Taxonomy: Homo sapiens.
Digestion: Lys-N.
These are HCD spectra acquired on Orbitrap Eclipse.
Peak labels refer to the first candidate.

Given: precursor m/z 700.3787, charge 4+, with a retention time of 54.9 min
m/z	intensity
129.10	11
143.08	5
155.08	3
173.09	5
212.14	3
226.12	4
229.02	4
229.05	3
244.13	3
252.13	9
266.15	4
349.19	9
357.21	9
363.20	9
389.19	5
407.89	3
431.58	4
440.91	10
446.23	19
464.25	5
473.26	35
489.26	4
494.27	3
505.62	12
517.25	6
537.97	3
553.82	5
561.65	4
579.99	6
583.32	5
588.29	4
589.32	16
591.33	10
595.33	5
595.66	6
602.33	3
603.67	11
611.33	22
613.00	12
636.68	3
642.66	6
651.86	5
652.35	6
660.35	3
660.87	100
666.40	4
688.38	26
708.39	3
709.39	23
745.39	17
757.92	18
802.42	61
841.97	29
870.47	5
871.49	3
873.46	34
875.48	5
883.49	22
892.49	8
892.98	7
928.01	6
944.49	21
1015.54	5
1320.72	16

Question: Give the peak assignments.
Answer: 143.08: internal AA; 155.08: internal GP; 173.09: internal AT; 226.12: internal PQ; 244.13: internal ATA; 252.13: internal GPP; 266.15: internal PPA; 357.21: y3+; 363.20: internal PPPA; 389.19: internal GPPH; 407.89: b11+++; 440.91: b12+++; 464.25: internal PPPAT; 473.26: b13+++; 494.27: y4+; 505.62: b14+++; 537.97: b15+++; 553.82: b10++; 561.65: b16+++; 591.33: y5+; 595.33: b17+++; 595.66: b17+++ iso1; 602.33: b11-H2O++; 611.33: b11++; 651.86: b12-H2O++; 652.35: b12-NH3++; 660.87: b12++; 666.40: b6+; 688.38: y6+; 709.39: b13++; 745.39: y7+; 757.92: b14++; 802.42: y8+; 841.97: b16++; 873.46: y9+; 883.49: b17-H2O++; 892.49: b17++; 928.01: b18++; 944.49: y10+; 1015.54: y11+; 1320.72: b12+

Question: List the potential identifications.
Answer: KPQLAQKPSQDVPPPATAAAGGPPHPQL (almost certain, 99%)

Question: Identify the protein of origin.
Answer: Synapsin-1 (SYN1, P17600), residues 633 to 660.

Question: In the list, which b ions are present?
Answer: b6, b10, b11, b12, b13, b14, b15, b16, b17 and b18.

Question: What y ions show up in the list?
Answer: y3, y4, y5, y6, y7, y8, y9, y10 and y11.